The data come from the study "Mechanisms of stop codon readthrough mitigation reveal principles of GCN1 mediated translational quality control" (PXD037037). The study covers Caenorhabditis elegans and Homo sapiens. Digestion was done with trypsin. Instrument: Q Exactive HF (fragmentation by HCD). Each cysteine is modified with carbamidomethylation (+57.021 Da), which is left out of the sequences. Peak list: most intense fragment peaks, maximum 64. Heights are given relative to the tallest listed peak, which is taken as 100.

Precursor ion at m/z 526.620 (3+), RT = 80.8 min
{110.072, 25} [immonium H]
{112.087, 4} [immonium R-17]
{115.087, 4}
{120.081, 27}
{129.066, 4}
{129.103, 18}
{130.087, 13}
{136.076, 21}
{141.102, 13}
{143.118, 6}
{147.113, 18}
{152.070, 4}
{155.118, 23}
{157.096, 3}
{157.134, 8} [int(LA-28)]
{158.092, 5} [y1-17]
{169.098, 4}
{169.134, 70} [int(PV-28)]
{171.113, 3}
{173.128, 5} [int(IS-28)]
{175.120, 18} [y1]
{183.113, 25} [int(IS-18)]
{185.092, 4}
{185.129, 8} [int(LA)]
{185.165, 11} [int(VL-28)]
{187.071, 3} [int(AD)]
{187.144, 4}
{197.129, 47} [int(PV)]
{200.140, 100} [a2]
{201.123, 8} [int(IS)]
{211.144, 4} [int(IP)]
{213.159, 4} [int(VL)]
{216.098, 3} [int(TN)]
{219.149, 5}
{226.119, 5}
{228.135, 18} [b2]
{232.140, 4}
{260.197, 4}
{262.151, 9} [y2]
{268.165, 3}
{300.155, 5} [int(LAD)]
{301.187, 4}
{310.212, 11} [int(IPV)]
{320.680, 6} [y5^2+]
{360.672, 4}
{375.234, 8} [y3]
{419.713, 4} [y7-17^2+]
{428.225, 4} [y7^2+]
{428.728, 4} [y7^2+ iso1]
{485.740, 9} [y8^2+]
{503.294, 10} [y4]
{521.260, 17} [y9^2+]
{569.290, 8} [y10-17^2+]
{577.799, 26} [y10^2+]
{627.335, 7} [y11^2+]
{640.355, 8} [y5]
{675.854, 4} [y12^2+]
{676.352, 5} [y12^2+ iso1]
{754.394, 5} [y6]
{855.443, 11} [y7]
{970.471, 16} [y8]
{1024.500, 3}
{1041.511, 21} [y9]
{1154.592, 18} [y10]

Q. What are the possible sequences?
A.
1) NIPVLADTNHQISR, probability 99%